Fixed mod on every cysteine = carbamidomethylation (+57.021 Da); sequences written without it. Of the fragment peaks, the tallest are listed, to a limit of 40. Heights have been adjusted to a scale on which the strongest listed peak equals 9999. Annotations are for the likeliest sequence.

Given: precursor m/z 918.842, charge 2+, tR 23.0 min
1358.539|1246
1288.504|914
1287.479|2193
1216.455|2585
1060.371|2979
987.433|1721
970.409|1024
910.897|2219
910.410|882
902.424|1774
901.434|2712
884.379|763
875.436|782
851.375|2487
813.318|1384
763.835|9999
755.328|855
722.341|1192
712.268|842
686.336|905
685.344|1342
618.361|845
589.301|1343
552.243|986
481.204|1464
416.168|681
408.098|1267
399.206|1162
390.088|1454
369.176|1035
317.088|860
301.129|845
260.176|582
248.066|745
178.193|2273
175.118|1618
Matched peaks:
ion	m/z
y4	481.20
y5	552.24
y6	712.27
y7	813.32
y9	1060.37
y11	1216.46
y13	1358.54
b2	248.07
b3	408.10
b3-H2O	390.09
Best candidate: CSCAAAGVSCTCASSCK, probability 99%
Modified residues: only the fixed ones | Molecular formula: C66H113N23O28S5 | Explained intensity: 26% | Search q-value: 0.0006 | Protein: Metallothionein-1G (MT1G, P13640) | Location: 5-21 | Organism: Homo sapiens | Specificity: one end was not made by the enzyme | Residues whose order the peaks leave open: C1-S2, G7-V8, S9-C10, S14-K17

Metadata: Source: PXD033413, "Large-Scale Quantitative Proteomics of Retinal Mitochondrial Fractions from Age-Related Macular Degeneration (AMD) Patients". Source organism: Homo sapiens. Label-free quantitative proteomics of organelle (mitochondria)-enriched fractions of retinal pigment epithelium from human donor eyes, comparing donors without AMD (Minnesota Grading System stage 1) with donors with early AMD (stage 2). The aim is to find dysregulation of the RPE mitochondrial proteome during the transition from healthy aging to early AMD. Proteolytic enzyme: trypsin. Spectra from Orbitrap Fusion Lumos.